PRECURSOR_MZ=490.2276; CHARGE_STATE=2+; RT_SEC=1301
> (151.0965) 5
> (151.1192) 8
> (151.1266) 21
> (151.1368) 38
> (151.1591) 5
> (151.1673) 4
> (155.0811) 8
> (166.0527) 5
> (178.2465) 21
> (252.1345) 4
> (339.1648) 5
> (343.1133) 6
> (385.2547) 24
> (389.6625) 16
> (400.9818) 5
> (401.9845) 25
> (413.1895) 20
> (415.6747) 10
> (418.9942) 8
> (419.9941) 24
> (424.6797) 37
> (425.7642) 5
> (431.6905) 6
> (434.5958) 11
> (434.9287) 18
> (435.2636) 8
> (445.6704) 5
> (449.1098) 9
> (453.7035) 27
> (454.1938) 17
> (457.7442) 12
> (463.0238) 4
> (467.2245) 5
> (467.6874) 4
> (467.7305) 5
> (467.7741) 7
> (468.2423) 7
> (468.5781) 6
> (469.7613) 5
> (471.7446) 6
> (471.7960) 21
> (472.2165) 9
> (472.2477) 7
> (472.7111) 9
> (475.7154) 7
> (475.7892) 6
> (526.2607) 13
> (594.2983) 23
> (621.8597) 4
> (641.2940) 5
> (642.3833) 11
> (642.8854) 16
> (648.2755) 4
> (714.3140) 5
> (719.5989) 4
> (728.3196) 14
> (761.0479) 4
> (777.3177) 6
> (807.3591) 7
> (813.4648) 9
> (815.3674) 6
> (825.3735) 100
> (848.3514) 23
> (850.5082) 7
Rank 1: GPPSDGHEAL, 0.99
Modifications: none
Formula: C41H62N12O16
Share of listed intensity explained: 35%
Bonds covered: 7 of 9
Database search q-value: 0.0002
Organism: Homo sapiens
Observed mass: 978.441 Da
Order not fixed by the main ion series: G1-P2, G6-H7
Ion assignments:
- 825.3735: y8
- 424.6797: b9^2
- 848.3514: b9
- 413.1895: y8^2
- 454.1938: b5
- 728.3196: y7
- 526.2607: y5
- 415.6747: b9-H2O^2
- 155.0811: b2
- 807.3591: y8-H2O
- 777.3177: b8
- 339.1648: b4
- 641.2940: y6
- 252.1345: b3
- 648.2755: b7

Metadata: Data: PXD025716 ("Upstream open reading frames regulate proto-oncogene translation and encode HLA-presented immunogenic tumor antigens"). Sample: Homo sapiens. Conditions of this sample: material: CD34-enriched hematopoietic progenitor cells from mobilized blood; clinical group: benign (no hematological malignancy); extract: HLA class I peptides (W6/32 immunoaffinity); method: nano-LC-MS/MS, Orbitrap Fusion Lumos, CID, positive. Peptides analyzed as is, no protease digest. How were the ions fragmented? By CID.